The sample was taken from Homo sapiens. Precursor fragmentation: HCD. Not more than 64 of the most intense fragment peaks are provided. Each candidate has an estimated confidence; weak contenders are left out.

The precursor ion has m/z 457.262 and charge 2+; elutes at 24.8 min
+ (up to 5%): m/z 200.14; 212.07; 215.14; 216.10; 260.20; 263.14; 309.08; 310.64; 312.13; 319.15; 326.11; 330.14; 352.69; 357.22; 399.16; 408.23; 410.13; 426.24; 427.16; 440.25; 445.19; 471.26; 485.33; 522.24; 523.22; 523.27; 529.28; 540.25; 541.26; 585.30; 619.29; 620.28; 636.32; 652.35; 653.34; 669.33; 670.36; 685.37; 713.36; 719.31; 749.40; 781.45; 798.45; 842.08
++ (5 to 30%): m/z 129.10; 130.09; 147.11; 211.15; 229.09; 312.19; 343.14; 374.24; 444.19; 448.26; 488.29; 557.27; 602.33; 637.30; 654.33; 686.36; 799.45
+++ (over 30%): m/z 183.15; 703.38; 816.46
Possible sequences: {"PLTNNNIK": "confident"}
PTMs: none
Calculated monoisotopic mass: 912.5029 Da
Matched intensity: 85%
Bonds covered: 7 of 7
Protein match: Golgi phosphoprotein 3 (GOLPH3, Q9H4A6)
Residues: 203-210
Species: Homo sapiens
Measured neutral mass: 912.509 Da
Order not shown by the fragments: none
Fragment matches:
y1-H2O	129.10
y1-NH3	130.09
y1	147.11
a2	183.15
b2	211.15
int(LT)	215.14
int(TN)	216.10
int(NN)	229.09
y2	260.20
int(TNN-H2O)	312.13
b3	312.19
int(TNN)	330.14
int(NNN)	343.14
y3-NH3	357.22
y3	374.24
b4-H2O	408.23
b4	426.24
int(TNNN)	444.19
precursor-H2O^2	448.26
y4-NH3	471.26
y4	488.29
y5-NH3	585.30
y5	602.33
b6-H2O	636.32
b6-NH3	637.30
b6	654.33
y6-H2O	685.37
y6-NH3	686.36
y6	703.38
b7-H2O	749.40
y7-H2O	798.45
y7	816.46